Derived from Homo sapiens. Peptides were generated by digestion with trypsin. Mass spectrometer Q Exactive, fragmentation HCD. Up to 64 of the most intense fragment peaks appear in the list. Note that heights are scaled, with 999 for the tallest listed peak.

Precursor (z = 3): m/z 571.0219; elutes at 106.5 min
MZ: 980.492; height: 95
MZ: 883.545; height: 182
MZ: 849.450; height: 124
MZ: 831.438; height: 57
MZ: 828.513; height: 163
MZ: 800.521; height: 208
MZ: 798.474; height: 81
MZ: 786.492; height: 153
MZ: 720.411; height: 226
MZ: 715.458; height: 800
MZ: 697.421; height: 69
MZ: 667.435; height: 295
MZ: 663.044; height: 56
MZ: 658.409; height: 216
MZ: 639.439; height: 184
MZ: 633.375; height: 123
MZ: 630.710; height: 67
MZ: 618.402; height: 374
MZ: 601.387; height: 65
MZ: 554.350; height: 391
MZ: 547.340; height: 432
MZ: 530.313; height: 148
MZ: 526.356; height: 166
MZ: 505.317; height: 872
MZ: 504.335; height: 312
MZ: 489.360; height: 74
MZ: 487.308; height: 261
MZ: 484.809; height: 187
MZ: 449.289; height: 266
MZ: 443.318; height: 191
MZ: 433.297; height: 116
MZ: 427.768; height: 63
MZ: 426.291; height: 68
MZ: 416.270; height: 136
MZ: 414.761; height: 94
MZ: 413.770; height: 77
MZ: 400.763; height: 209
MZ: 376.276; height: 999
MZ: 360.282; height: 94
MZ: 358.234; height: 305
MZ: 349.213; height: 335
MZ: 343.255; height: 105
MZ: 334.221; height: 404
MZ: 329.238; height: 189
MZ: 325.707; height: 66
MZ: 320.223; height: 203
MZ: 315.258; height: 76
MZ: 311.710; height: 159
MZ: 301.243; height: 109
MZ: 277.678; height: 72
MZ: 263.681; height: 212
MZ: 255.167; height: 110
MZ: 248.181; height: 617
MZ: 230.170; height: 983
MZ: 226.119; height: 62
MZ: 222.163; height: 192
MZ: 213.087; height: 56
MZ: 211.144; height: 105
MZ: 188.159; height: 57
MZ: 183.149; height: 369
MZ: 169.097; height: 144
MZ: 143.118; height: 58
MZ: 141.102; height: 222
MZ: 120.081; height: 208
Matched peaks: y1 = 376.276, y2 = 505.317, y3 = 618.402, y4 = 715.458, y4++ = 358.234, y5 = 786.492, y6 = 883.545, b4 = 658.409, b6 = 828.513, b6++ = 414.761, y2-H2O = 487.308, b2-H2O = 169.097, b5-H2O = 697.421, b5-H2O++ = 349.213, a6 = 800.521, tag ion = 230.170
Best hit: VSNK(tmt)GLPAPIEK(tmt) - secure, 99%
Formula: C72[13C]8H137N17[15N]2O21
Calculated mass: 1710.0446 Da
Share of listed intensity explained: 44%
Backbone bonds with an ion: 7 of 11
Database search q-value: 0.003
Residues the ladder does not order: V1-K4, G5-L6